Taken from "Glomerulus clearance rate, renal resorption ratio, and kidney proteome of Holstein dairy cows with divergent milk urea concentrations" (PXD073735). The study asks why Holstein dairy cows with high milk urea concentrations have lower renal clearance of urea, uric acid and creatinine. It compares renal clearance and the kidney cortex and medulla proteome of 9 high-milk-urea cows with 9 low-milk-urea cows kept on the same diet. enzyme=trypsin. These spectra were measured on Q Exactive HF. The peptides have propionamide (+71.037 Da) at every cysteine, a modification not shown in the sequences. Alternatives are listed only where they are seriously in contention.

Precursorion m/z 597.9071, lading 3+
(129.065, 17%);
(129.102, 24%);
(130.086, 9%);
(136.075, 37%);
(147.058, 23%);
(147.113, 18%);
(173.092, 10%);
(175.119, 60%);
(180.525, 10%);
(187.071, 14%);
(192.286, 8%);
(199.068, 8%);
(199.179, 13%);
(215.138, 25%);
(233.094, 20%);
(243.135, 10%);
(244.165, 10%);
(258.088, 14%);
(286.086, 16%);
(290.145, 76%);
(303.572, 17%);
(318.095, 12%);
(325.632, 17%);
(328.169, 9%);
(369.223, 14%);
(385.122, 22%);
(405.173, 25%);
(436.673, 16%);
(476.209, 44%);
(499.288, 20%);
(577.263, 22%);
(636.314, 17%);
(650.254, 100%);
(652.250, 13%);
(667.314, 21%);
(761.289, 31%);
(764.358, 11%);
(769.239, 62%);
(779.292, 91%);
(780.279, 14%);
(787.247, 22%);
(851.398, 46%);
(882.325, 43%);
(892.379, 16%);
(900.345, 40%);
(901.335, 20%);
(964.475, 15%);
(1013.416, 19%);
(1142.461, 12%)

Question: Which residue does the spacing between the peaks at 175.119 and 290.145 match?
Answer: The interval measures 115.026 and matches aspartate (D), residue mass 115.027.

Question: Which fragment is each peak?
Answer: 175.119 [y1] | 187.071 [int AD] | 215.138 [int LE-CO] | 243.135 [int LE] | 286.086 [b2-H2O] | 290.145 [y2] | 325.632 [y5^2+] | 385.122 [b6-H2O^2+] | 405.173 [y3] | 476.209 [y4] | 650.254 [y5] | 761.289 [y6-H2O] | 769.239 [b6-H2O] | 779.292 [y6] | 787.247 [b6] | 882.325 [b7-H2O] | 892.379 [y7] | 900.345 [b7] | 1013.416 [b8] | 1142.461 [b9]

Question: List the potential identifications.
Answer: ECCHGDLLECADDR
Match confidence: secure

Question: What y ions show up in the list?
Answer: y1, y2, y3, y4, y5, y6 and y7.

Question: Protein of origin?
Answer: Albumin (ALB, P02769), residues 267 to 280; number of other genes with the same peptide: 1.

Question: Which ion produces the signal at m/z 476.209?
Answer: m/z 476.209 is due to y4, that is, the last 4 residues (ADDR), charge 1+.